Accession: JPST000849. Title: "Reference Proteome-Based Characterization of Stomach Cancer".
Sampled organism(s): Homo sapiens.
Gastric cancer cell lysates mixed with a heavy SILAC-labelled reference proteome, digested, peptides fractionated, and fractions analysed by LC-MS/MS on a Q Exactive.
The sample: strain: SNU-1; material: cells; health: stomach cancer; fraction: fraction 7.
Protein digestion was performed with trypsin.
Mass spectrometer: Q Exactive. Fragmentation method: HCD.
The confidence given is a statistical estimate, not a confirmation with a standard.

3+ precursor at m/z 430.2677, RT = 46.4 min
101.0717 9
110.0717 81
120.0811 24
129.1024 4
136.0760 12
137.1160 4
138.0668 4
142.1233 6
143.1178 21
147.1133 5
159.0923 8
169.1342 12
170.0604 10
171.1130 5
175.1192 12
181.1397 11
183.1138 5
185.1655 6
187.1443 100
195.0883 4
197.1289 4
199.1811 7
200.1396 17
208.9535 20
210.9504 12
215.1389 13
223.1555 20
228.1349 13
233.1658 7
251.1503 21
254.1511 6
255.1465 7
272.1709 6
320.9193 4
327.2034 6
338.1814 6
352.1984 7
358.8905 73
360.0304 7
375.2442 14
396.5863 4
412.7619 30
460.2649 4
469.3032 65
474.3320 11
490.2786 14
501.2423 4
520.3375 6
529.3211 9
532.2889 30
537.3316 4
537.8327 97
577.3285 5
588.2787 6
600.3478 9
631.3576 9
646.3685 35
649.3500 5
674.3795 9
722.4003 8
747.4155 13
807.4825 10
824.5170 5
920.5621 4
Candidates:
1. TIHLSSIR[Label:13C(6)]PPR[Label:13C(6)] - 0.99
Mods: a heavy SILAC label on R8 and a heavy SILAC label on R11
Chemical formula: C44[13C]12H97N19O15
Theoretical neutral mass: 1287.7814 Da
Mass error: -0.1 ppm
Source protein: Staphylococcal nuclease domain-containing protein 1 (SND1, Q7KZF4)
Position in protein: 367-377
Observed mass: 1287.781 Da
Residues whose order the peaks leave open: S5-R8
Peak labels:
110.0717	imm H
181.1397	y(1)
187.1443	a(2)
197.1289	b(2)-H2O
215.1389	b(2)
223.1555	int(IH-CO)
251.1503	int(IH)
338.1814	int(HLS)
352.1984	b(3)
358.8905	y(9)+++
375.2442	y(3)
396.5863	y(10)+++
412.7619	y(7)++
469.3032	y(8)++
520.3375	y(4)-NH3
529.3211	y(9)-NH3++
537.8327	y(9)++
807.4825	y(7)-NH3
824.5170	y(7)
920.5621	y(8)-NH3